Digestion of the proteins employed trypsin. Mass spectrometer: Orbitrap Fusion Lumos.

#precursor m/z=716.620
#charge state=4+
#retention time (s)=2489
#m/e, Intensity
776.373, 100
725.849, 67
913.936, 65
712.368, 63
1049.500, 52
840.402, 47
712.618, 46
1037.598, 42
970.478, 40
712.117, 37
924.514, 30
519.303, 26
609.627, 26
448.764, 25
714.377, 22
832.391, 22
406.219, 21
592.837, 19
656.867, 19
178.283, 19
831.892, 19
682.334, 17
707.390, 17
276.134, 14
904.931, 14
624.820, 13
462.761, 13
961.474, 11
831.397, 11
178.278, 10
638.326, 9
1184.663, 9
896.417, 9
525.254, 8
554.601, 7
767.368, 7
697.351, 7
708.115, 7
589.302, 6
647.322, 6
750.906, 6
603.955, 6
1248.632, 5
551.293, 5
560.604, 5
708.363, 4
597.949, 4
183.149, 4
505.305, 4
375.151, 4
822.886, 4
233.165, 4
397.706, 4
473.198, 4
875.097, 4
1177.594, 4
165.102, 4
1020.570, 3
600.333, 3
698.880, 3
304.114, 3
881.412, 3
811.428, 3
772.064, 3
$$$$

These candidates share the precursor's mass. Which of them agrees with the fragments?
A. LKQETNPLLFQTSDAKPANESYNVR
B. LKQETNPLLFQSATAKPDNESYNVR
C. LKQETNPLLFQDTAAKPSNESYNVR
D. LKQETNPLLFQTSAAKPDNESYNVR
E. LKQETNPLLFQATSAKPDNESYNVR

A
The b and y ions that match come to 32 for A, 23 for B, 22 for C, 26 for D and 22 for E.

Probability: 0.99
Fragment ions:
551.293 → y4
638.326 → y5
767.368 → y6
881.412 → y7
1049.500 → y9
525.254 → y9++
1177.594 → y10
589.302 → y10++
1248.632 → y11
624.820 → y11++
682.334 → y12++
725.849 → y13++
776.373 → y14++
840.402 → y15++
560.604 → y15+++
913.936 → y16++
609.627 → y16+++
970.478 → y17++
647.322 → y17+++
600.333 → b5
714.377 → b6
811.428 → b7
406.219 → b7++
924.514 → b8
462.761 → b8++
1037.598 → b9
519.303 → b9++
1184.663 → b10
592.837 → b10++
656.867 → b11++
707.390 → b12++
750.906 → b13++
831.397 → y15-H2O++
831.892 → y15-NH3++
904.931 → y16-H2O++
961.474 → y17-H2O++
697.351 → b6-NH3
397.706 → b7-NH3++
1020.570 → b9-NH3
698.880 → b12-NH3++
712.117 → precursor-H2O++++
712.368 → precursor-NH3++++
276.134 → FQ internal
304.114 → TSD internal
375.151 → TSDA internal
473.198 → QETN internal
712.618 → precursor-NH3++++ isotope
832.391 → y15-NH3++ isotope